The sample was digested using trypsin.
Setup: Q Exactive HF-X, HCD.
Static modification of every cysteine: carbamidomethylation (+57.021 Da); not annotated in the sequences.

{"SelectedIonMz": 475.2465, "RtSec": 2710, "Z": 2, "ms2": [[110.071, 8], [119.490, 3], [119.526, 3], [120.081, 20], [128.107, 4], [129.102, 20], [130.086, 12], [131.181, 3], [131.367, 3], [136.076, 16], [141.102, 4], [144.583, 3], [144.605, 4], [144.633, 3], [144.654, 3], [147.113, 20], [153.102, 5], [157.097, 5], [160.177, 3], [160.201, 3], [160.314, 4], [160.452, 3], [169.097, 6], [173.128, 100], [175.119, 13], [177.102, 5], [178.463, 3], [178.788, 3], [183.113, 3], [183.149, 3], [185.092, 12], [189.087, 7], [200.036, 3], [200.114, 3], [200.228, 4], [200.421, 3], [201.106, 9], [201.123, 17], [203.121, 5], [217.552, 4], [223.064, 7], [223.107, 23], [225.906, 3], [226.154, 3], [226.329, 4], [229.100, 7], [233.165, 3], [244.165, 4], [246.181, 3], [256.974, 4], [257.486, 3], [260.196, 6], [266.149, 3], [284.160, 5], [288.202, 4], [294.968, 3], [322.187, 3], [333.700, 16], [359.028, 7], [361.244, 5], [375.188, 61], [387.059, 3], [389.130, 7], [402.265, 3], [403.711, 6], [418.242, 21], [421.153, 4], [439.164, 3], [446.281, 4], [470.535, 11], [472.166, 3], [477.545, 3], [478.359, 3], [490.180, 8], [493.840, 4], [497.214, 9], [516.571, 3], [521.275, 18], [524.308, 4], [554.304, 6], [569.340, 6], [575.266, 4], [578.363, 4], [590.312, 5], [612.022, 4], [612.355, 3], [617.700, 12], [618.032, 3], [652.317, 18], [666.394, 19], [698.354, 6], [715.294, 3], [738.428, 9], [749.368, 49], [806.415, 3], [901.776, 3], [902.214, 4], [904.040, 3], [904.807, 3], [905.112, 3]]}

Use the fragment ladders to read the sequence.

The uncharged mass of the precursor at m/z 475.2465 (2+) is 948.478 Da.

y series, read from the C-terminus, starting from water plus a proton (19.018):
y1 147.113: +128.095 = K
y2 260.196: +113.083 = L/I
y3 361.244: +101.048 = T
y4 521.275: +160.031 = C(+57.02)
y5 652.317: +131.042 = M
y6 749.368: +97.051 = P
What remains between the final y ion and the whole peptide (MH+)? 200.12 = possibly L/I + S, or T + V (order not shown)

What the steps support is <gap 200.12>PMCTLK; they leave the rest open. L stands for leucine or isoleucine, which have the same mass.

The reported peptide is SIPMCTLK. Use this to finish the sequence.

Gap 200.12 -> SI (200.116)
The whole peptide comes to 948.477 Da, against 948.478 measured.

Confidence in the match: near certain, 99%
Annotation:
147.11 y1
260.20 y2
361.24 y3
521.28 y4
652.32 y5
749.37 y6
375.19 y6²⁺
201.12 b2
129.10 y1-H2O
130.09 y1-NH3
183.11 b2-H2O
173.13 a2
389.13 int. PMC
490.18 int. PMCT